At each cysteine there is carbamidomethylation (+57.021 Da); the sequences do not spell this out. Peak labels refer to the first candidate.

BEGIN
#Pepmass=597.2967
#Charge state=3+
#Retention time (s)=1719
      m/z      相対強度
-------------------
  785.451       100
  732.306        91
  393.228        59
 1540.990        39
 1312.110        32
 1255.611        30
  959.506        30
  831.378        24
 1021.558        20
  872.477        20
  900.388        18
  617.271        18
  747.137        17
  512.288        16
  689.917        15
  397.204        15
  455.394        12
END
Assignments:
m/z 785.45: y7
m/z 393.23: y7++
m/z 872.48: y8
m/z 959.51: y9
m/z 617.27: b5
m/z 732.31: b6
m/z 831.38: b7
m/z 900.39: b8-H2O
Proposed peptides:
* KETEEDVSSPADIIEK 0.90
Modifications: none; Formula: C75H124N18O32; Theoretical neutral mass: 1788.8629 Da; Precursor mass error: +3.0 ppm; Share of listed intensity explained: 64%; Bond coverage: 5 of 15; Measured neutral mass: 1788.868 Da; Residues the ladder does not order: K1-E5, P10-K16

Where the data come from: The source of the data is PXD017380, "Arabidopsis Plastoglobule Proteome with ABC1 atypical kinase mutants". The specimen is from Arabidopsis thaliana. Experimental condition: strain: Col-0; time: 2.5 weeks growth; medium: soil, 16 hour photoperiod. Proteins were cut into peptides with trypsin. Instrument for these spectra: Q Exactive.